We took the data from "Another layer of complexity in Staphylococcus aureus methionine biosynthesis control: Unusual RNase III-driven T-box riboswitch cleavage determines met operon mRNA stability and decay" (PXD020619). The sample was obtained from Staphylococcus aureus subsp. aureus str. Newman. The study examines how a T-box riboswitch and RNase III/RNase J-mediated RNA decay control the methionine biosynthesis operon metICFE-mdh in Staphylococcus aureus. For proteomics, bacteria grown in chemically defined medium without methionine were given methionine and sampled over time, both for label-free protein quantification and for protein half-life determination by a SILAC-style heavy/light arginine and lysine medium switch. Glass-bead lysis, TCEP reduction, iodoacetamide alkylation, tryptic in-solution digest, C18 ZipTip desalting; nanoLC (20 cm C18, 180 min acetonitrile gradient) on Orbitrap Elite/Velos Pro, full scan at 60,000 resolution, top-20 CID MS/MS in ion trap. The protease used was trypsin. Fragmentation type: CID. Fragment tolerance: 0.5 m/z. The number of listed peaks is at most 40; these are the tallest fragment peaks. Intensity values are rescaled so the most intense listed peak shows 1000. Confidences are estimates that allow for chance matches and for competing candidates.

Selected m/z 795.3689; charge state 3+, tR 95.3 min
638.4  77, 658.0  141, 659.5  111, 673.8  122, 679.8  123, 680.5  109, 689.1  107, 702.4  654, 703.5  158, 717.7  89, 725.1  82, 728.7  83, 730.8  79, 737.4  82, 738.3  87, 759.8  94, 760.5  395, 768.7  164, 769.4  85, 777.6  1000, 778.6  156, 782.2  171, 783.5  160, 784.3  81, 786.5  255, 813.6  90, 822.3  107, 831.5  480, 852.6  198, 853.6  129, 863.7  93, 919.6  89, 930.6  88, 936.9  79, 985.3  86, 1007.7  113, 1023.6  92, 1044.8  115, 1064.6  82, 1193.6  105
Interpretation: LSDVDEYNQEFNVEPGNSLSK (prob. 99%)
Mods: none | Calculated monoisotopic mass: 2383.0816 Da | Mass error: +1.4 ppm | Bond coverage: 9 of 20 | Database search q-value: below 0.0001 | Source protein: Pur operon repressor (purR, A0A0H3KB19) | Location: 252-272 | Organism: Staphylococcus aureus | Observed mass: 2383.085 Da | Order taken from the database: L1-E6, P15-K21
Peak assignments: 659.5 is b6, 702.4 is y7, 703.5 is y7 isotope, 725.1 is y13++, 777.6 is b13++, 782.2 is y14++, 813.6 is y8-H2O, 822.3 is b7, 831.5 is y8, 863.7 is y15++, 930.6 is y9, 1044.8 is y10, 1064.6 is b9, 1193.6 is b10